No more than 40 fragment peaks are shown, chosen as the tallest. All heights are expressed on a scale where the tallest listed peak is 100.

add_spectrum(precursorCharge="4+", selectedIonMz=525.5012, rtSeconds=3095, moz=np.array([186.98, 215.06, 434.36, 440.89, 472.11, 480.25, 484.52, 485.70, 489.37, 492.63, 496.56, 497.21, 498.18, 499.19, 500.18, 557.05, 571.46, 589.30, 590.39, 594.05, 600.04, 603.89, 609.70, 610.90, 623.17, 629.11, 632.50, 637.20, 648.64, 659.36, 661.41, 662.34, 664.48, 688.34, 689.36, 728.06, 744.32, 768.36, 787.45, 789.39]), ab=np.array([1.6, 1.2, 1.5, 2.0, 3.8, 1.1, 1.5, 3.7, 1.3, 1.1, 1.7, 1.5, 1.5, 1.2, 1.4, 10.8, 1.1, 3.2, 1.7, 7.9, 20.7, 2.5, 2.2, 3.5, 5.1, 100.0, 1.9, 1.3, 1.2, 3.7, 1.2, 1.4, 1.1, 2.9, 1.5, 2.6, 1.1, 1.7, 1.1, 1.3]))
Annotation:
m/z 659.36: y10^2+
m/z 728.06: y11^2+ +H
m/z 485.70: y11^3+
m/z 557.05: y13^3+ +DV
m/z 600.04: y14^3+ +E
m/z 629.11: y15^3+ +S
Likeliest peptide: S(fo)VSEDVHVHSLHC(cam)YFVR (prob. 0.30); else (fo)-SVSEDVHVHSLHC(cam)YFVR (prob. 0.20); else SVS(fo)EDVHVHSLHC(cam)YFVR (prob. 0.20)

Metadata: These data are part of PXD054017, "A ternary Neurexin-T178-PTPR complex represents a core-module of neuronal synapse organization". Species in the dataset: Mus musculus and Rattus norvegicus. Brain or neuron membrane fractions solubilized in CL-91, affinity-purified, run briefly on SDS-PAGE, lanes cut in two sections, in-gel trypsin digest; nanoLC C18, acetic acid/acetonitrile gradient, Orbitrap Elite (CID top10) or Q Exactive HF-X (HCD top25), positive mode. The sample: material: brain membrane fraction; treatment: affinity purification with anti-NRX1-3; method: Orbitrap Elite, CID top10. The peptides come from proteins digested with trypsin. Fragmentation: CID. Low-resolution MS/MS; allow 0.5 m/z on fragment masses.